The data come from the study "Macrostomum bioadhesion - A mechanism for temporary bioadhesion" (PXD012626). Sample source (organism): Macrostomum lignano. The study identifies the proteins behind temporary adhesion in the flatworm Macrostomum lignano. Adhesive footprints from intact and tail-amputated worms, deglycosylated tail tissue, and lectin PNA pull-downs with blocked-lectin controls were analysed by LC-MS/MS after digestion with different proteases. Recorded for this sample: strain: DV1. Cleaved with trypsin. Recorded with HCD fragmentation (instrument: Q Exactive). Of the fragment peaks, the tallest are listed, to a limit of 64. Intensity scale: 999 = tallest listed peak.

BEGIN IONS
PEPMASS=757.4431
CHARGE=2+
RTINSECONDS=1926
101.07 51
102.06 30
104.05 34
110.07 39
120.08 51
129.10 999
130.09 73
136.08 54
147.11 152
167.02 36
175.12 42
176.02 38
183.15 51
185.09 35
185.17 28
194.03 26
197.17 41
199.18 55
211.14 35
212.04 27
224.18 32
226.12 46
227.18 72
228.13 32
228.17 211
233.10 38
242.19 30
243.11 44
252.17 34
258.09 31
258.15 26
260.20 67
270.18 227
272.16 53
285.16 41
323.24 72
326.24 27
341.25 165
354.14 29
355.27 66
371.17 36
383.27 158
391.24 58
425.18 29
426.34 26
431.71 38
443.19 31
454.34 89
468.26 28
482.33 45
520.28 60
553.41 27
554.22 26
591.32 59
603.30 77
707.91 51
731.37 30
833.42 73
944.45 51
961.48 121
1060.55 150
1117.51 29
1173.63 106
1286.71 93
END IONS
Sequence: VKLLVQNQAEMIK 0.99
PTMs: none | Chemical formula: C67H120N18O19S | Calculated monoisotopic mass: 1512.8698 Da | Precursor error: +1.2 ppm | Explained intensity: 64% | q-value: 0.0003 | Source protein: ADP/ATP translocase (BOX15_Mlig015634g1, A0A267FYQ0) | Precursor neutral mass: 1512.872 Da | Residues the ladder does not order: N7-Q8
Ions assigned:
Q immonium 101.07
E immonium 102.06
M immonium 104.05
y(1)-18 129.10
y(1)-17 130.09
y(1) 147.11
b(2)-17 211.14
b(2) 228.17
y(2)-18 242.19
y(2) 260.20
b(3)-18 323.24
int LLV 326.24
b(3) 341.25
int KLL 355.27
y(3) 391.24
a(4) 426.34
int NQAE 443.19
b(4) 454.34
y(4) 520.28
b(5) 553.41
y(5) 591.32
y(12)^2 707.91
y(7) 833.42
y(8)-17 944.45
y(8) 961.48
y(9) 1060.55
y(10) 1173.63
y(11) 1286.71